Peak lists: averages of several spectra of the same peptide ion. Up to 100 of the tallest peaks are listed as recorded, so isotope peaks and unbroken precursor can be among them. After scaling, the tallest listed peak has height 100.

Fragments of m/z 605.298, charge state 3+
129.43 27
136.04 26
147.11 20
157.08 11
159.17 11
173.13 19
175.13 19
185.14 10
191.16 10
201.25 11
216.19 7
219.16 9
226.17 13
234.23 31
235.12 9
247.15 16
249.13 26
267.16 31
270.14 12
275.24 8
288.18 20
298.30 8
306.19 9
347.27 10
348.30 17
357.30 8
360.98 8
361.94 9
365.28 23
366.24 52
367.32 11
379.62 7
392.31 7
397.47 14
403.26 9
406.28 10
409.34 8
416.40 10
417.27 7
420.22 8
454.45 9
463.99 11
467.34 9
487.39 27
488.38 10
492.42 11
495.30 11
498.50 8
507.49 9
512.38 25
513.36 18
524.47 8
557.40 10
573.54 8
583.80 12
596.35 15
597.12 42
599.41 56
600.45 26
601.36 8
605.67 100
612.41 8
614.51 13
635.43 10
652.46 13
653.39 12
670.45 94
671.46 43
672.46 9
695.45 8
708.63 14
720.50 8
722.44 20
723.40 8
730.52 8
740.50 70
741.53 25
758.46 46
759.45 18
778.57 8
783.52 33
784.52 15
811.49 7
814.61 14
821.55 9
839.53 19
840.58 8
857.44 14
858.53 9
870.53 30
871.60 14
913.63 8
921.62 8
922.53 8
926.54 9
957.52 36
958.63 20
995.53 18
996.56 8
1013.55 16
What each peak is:
147.11 y1
234.23 y2
365.28 y3
512.38 y4
599.41 y5
670.45 y6
783.52 y7
392.31 y7^2
870.53 y8
957.52 y9
267.16 b2
366.24 b3
758.46 b7
379.62 b7^2
857.44 b8
216.19 y2-H2O
347.27 y3-H2O
249.13 b2-H2O
596.35 b5-H2O
740.50 b7-H2O
839.53 b8-H2O
926.54 b9-H2O
348.30 b3-H2O or y3-NH3
495.30 b4-H2O or y4-NH3
367.32 b3+i
600.45 y5+i
741.53 b7-H2O+i
759.45 b7+i
784.52 y7+i
840.58 b8-H2O+i
858.53 b8+i
871.60 y8+i
958.63 y9+i
Likeliest peptide: EHVFTGSVSSLASFMSK
How sure: 99%
Modifications: none
Theoretical neutral mass: 1812.8716 Da

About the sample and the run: Source organism: Zea mays. Fragmentation technique: HCD. MS2 resolution: low (0.5 m/z tolerance).